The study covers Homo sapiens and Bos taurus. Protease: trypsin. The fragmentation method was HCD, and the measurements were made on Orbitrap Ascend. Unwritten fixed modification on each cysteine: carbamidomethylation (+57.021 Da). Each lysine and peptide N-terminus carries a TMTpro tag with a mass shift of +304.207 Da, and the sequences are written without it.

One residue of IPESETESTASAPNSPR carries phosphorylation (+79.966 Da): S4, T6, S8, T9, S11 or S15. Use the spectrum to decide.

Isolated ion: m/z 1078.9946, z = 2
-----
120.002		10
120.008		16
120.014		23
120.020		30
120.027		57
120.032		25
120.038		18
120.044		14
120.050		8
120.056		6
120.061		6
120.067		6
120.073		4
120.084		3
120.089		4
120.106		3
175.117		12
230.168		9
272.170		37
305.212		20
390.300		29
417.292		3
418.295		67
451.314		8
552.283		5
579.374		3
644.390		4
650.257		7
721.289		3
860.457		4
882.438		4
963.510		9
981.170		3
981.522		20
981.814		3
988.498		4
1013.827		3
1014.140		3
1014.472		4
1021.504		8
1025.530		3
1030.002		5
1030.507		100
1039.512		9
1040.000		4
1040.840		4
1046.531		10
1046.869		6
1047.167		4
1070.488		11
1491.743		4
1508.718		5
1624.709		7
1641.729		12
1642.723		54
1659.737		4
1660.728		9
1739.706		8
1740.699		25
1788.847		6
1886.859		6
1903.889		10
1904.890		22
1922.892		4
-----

A modification at S15 accounts for y5 at 650.257 and y6 at 721.289, whereas one at S11 does not. Localization to S15 is in line with y5 at 650.257 and y6 at 721.289; localization to T9 is not. Evidence: y5 at 650.257 and y6 at 721.289. Fits S15. Does not fit S8. The modification is placed on S15, which gives IPESETESTASAPNS(ph)PR.

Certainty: 99%
Assigned peaks: 175.12 = y1; 272.17 = y2; 650.26 = y5; 721.29 = y6; 1739.71 = y16; 418.30 = b1; 644.39 = b3; 860.46 = b5; 552.28 = y5-H3PO4; 882.44 = y9-H3PO4; 1641.73 = y16-H3PO4; 390.30 = a1; 1030.00 = parent-H3PO4++; 1070.49 = parent-NH3++; 305.21 = intact tag